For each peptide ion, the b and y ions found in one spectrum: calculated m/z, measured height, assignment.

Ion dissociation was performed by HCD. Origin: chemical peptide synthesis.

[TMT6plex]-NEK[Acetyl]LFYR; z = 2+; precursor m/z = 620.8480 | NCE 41
#1 175.119:999 <y1>
#2 338.182:140 <y2>
#3 344.213:250 <b1>
#4 473.256:320 <b2>
#5 485.251:110 <y3>
#6 598.335:90 <y4>
#7 643.361:659 <b3>
#8 756.445:260 <b4>
#9 768.440:80 <y5>
#10 897.483:20 <y6>
#11 903.514:40 <b5>

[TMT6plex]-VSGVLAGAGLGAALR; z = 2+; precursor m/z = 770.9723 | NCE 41
#1 175.119:999 <y1>
#2 288.203:100 <y2>
#3 329.239:729 <b1>
#4 359.240:80 <y3>
#5 416.271:290 <b2>
#6 430.277:50 <y4>
#7 473.292:490 <b3>
#8 487.299:90 <y5>
#9 572.361:450 <b4>
#10 600.383:40 <y6>
#11 657.404:70 <y7>
#12 685.445:290 <b5>
#13 728.441:50 <y8>
#14 756.482:160 <b6>
#15 785.463:150 <y9>
#16 813.503:140 <b7>
#17 856.500:200 <y10>
#18 884.540:90 <b8>
#19 941.562:230 <b9>
#20 969.584:180 <y11>
#21 1054.646:30 <b10>
#22 1068.652:40 <y12>
#23 1111.667:40 <b11>
#24 1125.674:100 <y13>
#25 1182.704:30 <b12>
#26 1212.706:270 <y14>
#27 1253.741:10 <b13>

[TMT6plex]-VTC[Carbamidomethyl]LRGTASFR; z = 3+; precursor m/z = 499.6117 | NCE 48
#1 175.119:999 <y1>
#2 322.187:100 <y2>
#3 329.239:410 <b1>
#4 409.219:140 <y3>
#5 430.286:390 <b2>
#6 454.259:40 <y8++>
#7 458.765:20 <b6++>
#8 480.257:180 <y4>
#9 509.289:80 <b7++>
#10 534.274:30 <y9++>
#11 544.808:60 <b8++>
#12 581.304:60 <y5>
#13 584.798:50 <y10++>
#14 588.324:40 <b9++>
#15 590.317:350 <b3>
#16 638.326:420 <y6>
#17 703.401:70 <b4>

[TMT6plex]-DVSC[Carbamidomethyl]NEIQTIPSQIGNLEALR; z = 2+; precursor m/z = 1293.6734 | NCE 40
#1 175.119:350 <y1>
#2 288.203:50 <y2>
#3 345.197:999 <b1>
#4 359.240:260 <y3>
#5 444.266:340 <b2>
#6 488.283:50 <y4>
#7 531.298:210 <b3>
#8 601.367:60 <y5>
#9 691.328:120 <b4>
#10 715.410:20 <y6>
#11 772.431:90 <y7>
#12 805.371:190 <b5>
#13 885.515:40 <y8>
#14 934.414:350 <b6>
#15 1013.574:20 <y9>
#16 1047.498:130 <b7>
#17 1100.606:20 <y10>
#18 1175.556:100 <b8>
#19 1197.659:290 <y11>
#20 1276.604:40 <b9>
#21 1310.743:40 <y12>
#22 1389.688:20 <b10>
#23 1411.790:50 <y13>
#24 1539.849:30 <y14>
#25 1652.933:20 <y15>

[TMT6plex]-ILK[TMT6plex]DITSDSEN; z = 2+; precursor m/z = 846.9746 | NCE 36
#1 133.061:32 <y1>
#2 343.254:200 <b1>
#3 349.135:11 <y3>
#4 456.338:84 <b2>
#5 521.357:189 <b5++>
#6 571.881:221 <b6++>
#7 615.397:84 <b7++>
#8 672.911:999 <b8++>
#9 716.427:189 <b9++>
#10 780.948:252 <b10++>
#11 813.596:21 <b3>
#12 928.623:95 <b4>
#13 1041.707:21 <b5>
#14 1237.611:11 <y9>
#15 1350.695:21 <y10>

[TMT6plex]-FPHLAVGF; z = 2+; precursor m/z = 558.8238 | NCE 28
#1 166.086:20 <y1>
#2 223.108:40 <y2>
#3 322.176:40 <y3>
#4 362.721:390 <b4++>
#5 377.239:20 <b1>
#6 393.213:20 <y4>
#7 398.239:999 <b5++>
#8 447.774:340 <b6++>
#9 476.284:190 <b7++>
#10 506.297:10 <y5>
#11 611.350:120 <b3>
#12 724.434:50 <b4>
#13 795.471:50 <b5>